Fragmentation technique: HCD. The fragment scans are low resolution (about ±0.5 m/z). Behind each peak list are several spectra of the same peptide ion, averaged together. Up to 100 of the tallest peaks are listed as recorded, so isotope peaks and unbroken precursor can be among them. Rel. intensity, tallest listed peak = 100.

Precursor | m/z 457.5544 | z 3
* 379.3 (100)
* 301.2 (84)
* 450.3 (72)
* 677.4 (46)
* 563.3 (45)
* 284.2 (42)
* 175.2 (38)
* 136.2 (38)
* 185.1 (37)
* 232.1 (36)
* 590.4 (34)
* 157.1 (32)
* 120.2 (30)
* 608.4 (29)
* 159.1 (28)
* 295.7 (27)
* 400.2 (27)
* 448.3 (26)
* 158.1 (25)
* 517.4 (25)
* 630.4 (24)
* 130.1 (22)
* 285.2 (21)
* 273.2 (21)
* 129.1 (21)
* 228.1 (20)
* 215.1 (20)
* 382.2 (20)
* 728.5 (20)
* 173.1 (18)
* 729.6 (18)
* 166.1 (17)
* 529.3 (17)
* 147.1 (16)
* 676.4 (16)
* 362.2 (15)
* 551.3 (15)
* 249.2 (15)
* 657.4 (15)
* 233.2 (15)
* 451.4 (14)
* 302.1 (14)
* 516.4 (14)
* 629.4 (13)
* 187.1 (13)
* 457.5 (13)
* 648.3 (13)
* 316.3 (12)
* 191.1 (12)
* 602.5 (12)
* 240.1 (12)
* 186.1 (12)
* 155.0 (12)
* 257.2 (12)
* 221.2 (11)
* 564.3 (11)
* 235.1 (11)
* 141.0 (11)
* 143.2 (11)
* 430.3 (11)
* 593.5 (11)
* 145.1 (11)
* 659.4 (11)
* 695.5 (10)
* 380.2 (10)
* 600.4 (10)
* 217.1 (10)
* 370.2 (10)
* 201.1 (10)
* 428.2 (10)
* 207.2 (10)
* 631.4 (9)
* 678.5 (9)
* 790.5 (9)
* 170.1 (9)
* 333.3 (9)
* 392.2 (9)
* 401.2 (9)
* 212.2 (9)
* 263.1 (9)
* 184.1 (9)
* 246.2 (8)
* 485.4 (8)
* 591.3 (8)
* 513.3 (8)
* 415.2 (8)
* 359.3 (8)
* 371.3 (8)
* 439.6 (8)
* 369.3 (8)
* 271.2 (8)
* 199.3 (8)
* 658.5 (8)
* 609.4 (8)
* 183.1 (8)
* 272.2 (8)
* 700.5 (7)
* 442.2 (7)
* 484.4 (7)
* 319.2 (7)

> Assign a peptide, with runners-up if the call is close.
YHFDLSGTAFGR - 0.99

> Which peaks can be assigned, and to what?
120.2 → imm. F
136.2 → imm. Y
157.1 → y1-H2O
175.2 → y1
232.1 → y2
273.2 → a2
301.2 → b2
362.2 → y3-NH3
379.3 → y3
380.2 → y3 13C
382.2 → b6^2
430.3 → b3-H2O
448.3 → b3
450.3 → y4
451.4 → y4 13C
551.3 → y5
563.3 → b4
564.3 → b4 13C
608.4 → y6
609.4 → y6 13C
676.4 → b5
695.5 → y7

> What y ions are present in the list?
y1, y2, y3, y4, y5, y6 and y7.

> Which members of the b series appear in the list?
b2, b3, b4, b5 and b6.

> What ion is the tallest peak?
At m/z 379.3: y3, corresponding to the last 3 residues (FGR), charge 1+.